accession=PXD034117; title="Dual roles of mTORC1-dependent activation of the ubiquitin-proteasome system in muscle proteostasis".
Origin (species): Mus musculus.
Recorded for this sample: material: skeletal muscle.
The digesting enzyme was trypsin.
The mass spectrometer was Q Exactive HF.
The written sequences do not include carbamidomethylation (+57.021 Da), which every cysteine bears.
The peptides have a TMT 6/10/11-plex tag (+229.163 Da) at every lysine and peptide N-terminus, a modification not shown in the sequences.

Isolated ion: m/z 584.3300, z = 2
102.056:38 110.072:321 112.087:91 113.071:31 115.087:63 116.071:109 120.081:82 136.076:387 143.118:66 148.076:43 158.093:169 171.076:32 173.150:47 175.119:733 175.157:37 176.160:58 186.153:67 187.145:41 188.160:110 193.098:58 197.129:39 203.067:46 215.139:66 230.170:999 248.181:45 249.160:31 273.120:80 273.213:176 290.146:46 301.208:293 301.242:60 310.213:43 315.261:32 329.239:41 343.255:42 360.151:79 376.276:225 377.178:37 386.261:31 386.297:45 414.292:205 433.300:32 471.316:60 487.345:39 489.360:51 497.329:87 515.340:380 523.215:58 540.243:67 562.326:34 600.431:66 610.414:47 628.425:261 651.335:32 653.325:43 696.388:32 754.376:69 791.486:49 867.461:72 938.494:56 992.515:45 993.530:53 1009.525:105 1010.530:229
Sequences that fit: {"ALTLYSDR": 0.90}
Mods: only the fixed ones; Precursor error: -3.7 ppm; Matched intensity: 66%; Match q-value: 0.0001; Organism: Mus musculus
Peak labels: [(230.170, "cleaved tag"), (175.119, "y1"), (136.076, "Y immonium"), (515.340, "b3"), (301.208, "b1"), (628.425, "b4"), (414.292, "b2"), (273.213, "a1"), (158.093, "y1-NH3"), (112.087, "R-NH3 immonium"), (497.329, "b3-H2O"), (273.120, "y2-NH3"), (360.151, "y3-NH3"), (867.461, "y7"), (754.376, "y6"), (540.243, "y4"), (600.431, "a4"), (215.139, "int LT"), (523.215, "y4-NH3"), (791.486, "b5"), (610.414, "b4-H2O"), (203.067, "int SD"), (290.146, "y2"), (386.297, "a2"), (653.325, "y5"), (187.145, "int LT-CO"), (487.345, "a3"), (197.129, "int LT-H2O"), (377.178, "y3")]